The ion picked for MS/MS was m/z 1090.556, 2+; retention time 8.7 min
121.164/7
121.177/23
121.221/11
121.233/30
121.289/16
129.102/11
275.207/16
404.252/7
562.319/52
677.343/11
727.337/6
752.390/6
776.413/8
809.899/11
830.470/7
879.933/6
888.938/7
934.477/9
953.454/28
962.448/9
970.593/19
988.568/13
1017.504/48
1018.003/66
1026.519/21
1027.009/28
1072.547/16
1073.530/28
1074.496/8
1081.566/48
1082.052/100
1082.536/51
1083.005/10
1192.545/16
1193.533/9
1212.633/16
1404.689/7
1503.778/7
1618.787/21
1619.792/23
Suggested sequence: ISSTGSGHHRGDLVVDSAEKK - strong, 90%
PTMs: none | Calculated monoisotopic mass: 2179.0982 Da | Explained intensity: 56% | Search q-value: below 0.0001 | Neutral mass: 2179.097 Da | Order taken from the database: I1-H8, H9-D12, L13-V14, S17-A18
Peak labels: 275.207 y2; 404.252 y3; 562.319 y5; 677.343 y6; 776.413 y7; 988.568 y9; 727.337 b8; 1192.545 b12; 1404.689 b14; 1503.778 b15; 752.390 b15^2; 1618.787 b16; 809.899 b16^2; 888.938 b18^2; 953.454 b19^2; 1017.504 b20^2; 129.102 y1-H2O; 879.933 b18-H2O^2; 1082.052 precursor-NH3^2; 1018.003 b20^2 isotope; 1619.792 b16 isotope

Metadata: The sample comes from Akkermansia muciniphila ATCC BAA-835. Enzymatic digestion was performed using trypsin. Instrument used: Orbitrap Exploris 480. Fragmentation used: HCD.